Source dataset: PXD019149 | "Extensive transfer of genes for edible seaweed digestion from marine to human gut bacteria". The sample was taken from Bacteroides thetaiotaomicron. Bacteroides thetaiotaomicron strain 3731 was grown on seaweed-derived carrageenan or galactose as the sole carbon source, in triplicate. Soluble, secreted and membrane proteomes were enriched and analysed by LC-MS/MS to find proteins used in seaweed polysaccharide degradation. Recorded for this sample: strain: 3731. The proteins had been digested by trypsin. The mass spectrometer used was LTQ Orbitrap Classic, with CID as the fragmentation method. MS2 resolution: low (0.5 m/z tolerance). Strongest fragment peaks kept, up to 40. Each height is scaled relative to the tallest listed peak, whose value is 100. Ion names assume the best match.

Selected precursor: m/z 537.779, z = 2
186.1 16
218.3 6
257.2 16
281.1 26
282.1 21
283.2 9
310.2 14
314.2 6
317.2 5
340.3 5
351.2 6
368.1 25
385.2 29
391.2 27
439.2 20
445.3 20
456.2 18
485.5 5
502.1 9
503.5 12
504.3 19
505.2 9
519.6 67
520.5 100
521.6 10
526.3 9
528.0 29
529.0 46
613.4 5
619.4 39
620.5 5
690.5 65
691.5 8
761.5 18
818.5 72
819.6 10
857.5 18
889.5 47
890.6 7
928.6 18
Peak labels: 218.3 y2, 317.2 y3, 445.3 y4, 619.4 y6, 310.2 y6 2+, 690.5 y7, 761.5 y8, 818.5 y9, 889.5 y10, 186.1 b2, 257.2 b3, 314.2 b4, 385.2 b5, 456.2 b6, 857.5 b10, 928.6 b11, 368.1 b5-NH3, 439.2 b6-NH3, 526.3 b7-NH3, 613.4 b8-NH3, 529.0 precursor-H2O 2+, 620.5 y6 iso1, 691.5 y7 iso1, 819.6 y9 iso1, 890.6 y10 iso1
Hits:
1) NAAGAASSQVAK - very high, 99%
Mods: none; Explained intensity: 61%; Bond coverage: 9 of 11; Stretches of unproven order: N1-A2